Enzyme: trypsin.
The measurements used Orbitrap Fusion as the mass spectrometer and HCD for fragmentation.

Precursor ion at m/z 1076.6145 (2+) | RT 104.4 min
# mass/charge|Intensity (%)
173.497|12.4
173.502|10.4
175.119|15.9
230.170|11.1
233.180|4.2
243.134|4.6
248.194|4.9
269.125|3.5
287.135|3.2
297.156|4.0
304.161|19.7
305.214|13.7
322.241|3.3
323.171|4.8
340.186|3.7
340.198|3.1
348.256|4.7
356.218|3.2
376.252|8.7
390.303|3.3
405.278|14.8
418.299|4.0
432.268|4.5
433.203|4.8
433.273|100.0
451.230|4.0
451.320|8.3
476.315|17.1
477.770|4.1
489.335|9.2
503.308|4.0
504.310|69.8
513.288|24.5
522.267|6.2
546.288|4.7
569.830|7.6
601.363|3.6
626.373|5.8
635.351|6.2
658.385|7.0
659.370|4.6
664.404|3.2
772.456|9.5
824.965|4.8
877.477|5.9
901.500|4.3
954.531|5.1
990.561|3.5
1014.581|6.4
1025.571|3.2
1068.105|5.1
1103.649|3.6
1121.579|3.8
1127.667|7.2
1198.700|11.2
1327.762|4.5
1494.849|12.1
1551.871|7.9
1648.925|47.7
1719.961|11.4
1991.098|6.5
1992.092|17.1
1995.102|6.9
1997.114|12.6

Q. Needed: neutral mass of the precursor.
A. 2151.214 Da, i.e. (m/z − 1.00728) × 2.

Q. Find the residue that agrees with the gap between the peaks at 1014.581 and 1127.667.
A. Observed 113.086, residue mass 113.084, matched to leucine or isoleucine (L/I).

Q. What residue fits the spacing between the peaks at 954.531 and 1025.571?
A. The spacing of 71.040 matches alanine (A), whose residue mass is 71.037.

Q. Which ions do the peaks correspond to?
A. 175.12 [y1]; 243.13 [LE internal]; 287.14 [y2-NH3]; 297.16 [PAQ internal]; 304.16 [y2]; 305.21 [cleaved tag]; 323.17 [APGP internal]; 356.22 [LLE internal]; 405.28 [a1]; 433.20 [y3]; 433.27 [b1]; 451.23 [PGPAQ internal]; 476.32 [a2]; 504.31 [b2]; 522.27 [PGPAQA internal]; 546.29 [y4]; 601.36 [b3]; 658.39 [b4]; 659.37 [y5]; 772.46 [y6]; 824.97 [y15^2]; 901.50 [y7]; 954.53 [b7]; 1014.58 [y8]; 1025.57 [b8]; 1068.11 [precursor-NH3^2]; 1127.67 [y9]; 1198.70 [y10]; 1494.85 [y13]; 1551.87 [y14]; 1648.93 [y15]; 1719.96 [y16]

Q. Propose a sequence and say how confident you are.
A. [TMTpro]-QAPGPAQALLELLLEER
Confidence: near certain, 99%
Also possible: -

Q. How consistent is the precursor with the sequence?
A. Since the calculated m/z is 1076.6185, the error works out to -3.7 ppm.

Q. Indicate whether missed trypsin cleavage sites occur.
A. Count: 0.

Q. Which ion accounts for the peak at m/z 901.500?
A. The ion observed at m/z 901.500 is y7. It represents the last 7 residues (ELLLEER), charge 1+.

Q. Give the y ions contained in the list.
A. y1, y2, y3, y4, y5, y6, y7, y8, y9, y10, y13, y14, y15 and y16.